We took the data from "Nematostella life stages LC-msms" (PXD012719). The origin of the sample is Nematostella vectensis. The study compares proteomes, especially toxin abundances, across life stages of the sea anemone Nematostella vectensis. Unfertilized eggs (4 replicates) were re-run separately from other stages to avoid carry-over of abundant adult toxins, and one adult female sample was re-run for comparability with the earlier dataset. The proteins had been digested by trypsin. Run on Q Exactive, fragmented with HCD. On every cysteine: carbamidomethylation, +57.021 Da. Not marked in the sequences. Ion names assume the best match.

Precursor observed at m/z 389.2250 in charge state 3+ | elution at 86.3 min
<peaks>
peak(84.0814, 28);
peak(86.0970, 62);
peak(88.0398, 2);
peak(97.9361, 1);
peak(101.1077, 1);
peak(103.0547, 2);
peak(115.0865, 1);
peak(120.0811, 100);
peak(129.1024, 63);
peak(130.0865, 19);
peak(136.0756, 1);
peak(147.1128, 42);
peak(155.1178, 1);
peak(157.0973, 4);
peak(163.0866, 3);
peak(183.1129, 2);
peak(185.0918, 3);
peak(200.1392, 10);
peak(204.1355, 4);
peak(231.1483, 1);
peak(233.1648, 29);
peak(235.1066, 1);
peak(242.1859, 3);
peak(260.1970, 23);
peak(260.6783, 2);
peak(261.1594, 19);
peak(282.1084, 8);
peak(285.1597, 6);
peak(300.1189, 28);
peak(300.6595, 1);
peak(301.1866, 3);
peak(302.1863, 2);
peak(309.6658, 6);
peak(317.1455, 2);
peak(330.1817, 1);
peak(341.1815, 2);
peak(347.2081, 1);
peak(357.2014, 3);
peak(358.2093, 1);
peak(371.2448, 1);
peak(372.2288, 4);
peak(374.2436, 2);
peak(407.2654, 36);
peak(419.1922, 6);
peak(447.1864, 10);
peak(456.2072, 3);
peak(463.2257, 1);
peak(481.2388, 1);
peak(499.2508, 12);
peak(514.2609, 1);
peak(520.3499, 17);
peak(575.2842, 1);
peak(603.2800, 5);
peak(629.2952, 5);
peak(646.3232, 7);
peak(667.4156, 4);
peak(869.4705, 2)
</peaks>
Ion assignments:
m/z 147.11: y1 +K
m/z 260.20: y2 +L
m/z 407.27: y3 +F
m/z 204.14: y3++
m/z 520.35: y4 +L
m/z 260.68: y4++
m/z 667.42: y5 +F
m/z 869.47: y7 +SD
m/z 200.14: b2 +AK
m/z 499.25: b5 +PSD
m/z 646.32: b6 +F
m/z 129.10: y1-H2O
m/z 130.09: y1-NH3
m/z 242.19: y2-H2O
m/z 183.11: b2-NH3
m/z 481.24: b5-H2O
m/z 629.30: b6-NH3
m/z 157.10: internal PS-CO
m/z 185.09: internal PS
m/z 233.16: internal FL-CO
m/z 261.16: internal FL
m/z 282.11: internal PSD-H2O
m/z 300.12: internal PSD
m/z 374.24: internal LFL
m/z 447.19: internal PSDF
m/z 84.08: K-NH3 immonium
m/z 86.10: L/I immonium
m/z 88.04: D immonium
m/z 101.11: K immonium
m/z 120.08: F immonium
Top hit: AKPSDFLFLK, confident
Calculated mass: 1164.6543 Da
Explained intensity: 90%
Bonds covered: 7 of 9
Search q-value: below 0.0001
Source protein: Uncharacterized protein (NEMVEDRAFT_v1g115630, A7SEW2)
Taxon: Nematostella vectensis